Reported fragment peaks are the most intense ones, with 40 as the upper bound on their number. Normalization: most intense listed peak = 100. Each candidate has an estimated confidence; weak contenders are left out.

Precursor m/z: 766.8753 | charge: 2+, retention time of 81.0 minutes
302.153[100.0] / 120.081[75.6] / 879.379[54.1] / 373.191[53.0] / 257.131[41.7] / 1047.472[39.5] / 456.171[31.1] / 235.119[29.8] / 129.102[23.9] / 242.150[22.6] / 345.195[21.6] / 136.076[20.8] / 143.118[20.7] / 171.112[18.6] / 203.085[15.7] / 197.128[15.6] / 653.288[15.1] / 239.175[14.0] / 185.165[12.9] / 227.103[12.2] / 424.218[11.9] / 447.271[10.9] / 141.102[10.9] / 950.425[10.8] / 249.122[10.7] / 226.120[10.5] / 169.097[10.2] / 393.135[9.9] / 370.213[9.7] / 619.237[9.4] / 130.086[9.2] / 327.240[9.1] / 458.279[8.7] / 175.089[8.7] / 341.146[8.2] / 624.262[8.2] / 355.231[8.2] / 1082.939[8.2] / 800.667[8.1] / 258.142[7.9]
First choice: GLMAIPAPENDYNK
Estimated probability: 0.99
Modifications: none
Calculated monoisotopic mass: 1531.7341 Da
Error: +1.3 ppm
Explained intensity: 62%
Backbone bonds with an ion: 8 of 13
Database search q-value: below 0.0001
From protein: Pyridoxal phosphate homeostasis protein (PMI0336, B4EUR8)
Location: 160-173
Protein's organism: Proteus mirabilis
Precursor neutral mass: 1531.736 Da
Order taken from the database: G1-L2, P8-E9, N10-D11, Y12-K14
Fragment annotation: 129.102 y1-H2O; 130.086 y1-NH3; 136.076 Imm-Y; 141.102 internal-PA-CO; 143.118 a2; 169.097 internal-PA; 171.112 b2; 175.089 internal-MA-CO; 203.085 internal-MA; 227.103 internal-PE; 302.153 b3; 341.146 internal-PEN; 345.195 a4; 373.191 b4; 424.218 y3; 456.171 internal-PEND; 619.237 internal-PENDY; 624.262 internal-PAPEND; 653.288 y5; 879.379 y7; 950.425 y8; 1047.472 y9

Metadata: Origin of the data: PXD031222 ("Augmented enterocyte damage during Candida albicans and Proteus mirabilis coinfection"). Organisms in this study: Candida albicans and Proteus mirabilis HI4320. The proteins were cleaved with trypsin. Run on Q Exactive HF.